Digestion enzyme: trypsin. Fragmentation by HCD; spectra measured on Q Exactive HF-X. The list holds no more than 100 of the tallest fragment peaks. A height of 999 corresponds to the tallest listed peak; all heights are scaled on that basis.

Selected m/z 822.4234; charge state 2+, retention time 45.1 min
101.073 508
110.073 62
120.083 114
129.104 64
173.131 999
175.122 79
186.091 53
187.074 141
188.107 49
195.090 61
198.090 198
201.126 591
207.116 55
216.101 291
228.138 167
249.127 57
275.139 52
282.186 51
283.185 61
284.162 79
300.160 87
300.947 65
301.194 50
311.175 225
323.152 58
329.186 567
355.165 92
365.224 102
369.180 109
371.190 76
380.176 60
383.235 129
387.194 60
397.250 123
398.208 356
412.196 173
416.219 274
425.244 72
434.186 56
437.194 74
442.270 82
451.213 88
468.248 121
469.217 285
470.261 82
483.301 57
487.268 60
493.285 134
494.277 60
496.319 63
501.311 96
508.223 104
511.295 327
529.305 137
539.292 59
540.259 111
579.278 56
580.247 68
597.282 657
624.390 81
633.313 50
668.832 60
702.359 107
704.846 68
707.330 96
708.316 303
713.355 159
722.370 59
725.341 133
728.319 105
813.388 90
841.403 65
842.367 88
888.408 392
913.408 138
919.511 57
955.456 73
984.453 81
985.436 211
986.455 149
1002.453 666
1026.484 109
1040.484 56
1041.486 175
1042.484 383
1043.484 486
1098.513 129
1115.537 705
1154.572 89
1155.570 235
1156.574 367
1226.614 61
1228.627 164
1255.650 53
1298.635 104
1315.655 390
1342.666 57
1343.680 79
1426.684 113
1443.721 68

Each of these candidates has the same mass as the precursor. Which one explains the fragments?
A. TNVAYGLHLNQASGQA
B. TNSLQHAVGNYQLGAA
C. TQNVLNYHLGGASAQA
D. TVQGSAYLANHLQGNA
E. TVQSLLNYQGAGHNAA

E, sequence TVQSLLNYQGAGHNAA. How many b and y ions does each candidate match? 3 for A, 4 for B, 1 for C, 6 for D and 16 for E.

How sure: 99%
Annotated peaks: 101.073 is immonium Q, 110.073 is immonium H, 173.131 is a2, 186.091 is internal QG, 188.107 is internal QS-CO, 195.090 is internal GH, 198.090 is internal QS-H2O, 201.126 is b2, 216.101 is internal QS, 228.138 is internal VQ, 275.139 is y3, 301.194 is a3, 311.175 is b3-H2O, 323.152 is internal HNA, 329.186 is b3, 380.176 is internal AGHN, 398.208 is b4-H2O, 412.196 is y4, 416.219 is b4, 442.270 is internal QSLL, 469.217 is y5, 501.311 is a5, 511.295 is b5-H2O, 529.305 is b5, 540.259 is y6, 597.282 is y7, 708.316 is y8-NH3, 713.355 is y14-H2O++, 725.341 is y8, 888.408 is y9, 1002.453 is y10, 1098.513 is y11-NH3, 1115.537 is y11, 1228.627 is y12, 1298.635 is y13-NH3, 1315.655 is y13, 1426.684 is y14-NH3, 1443.721 is y14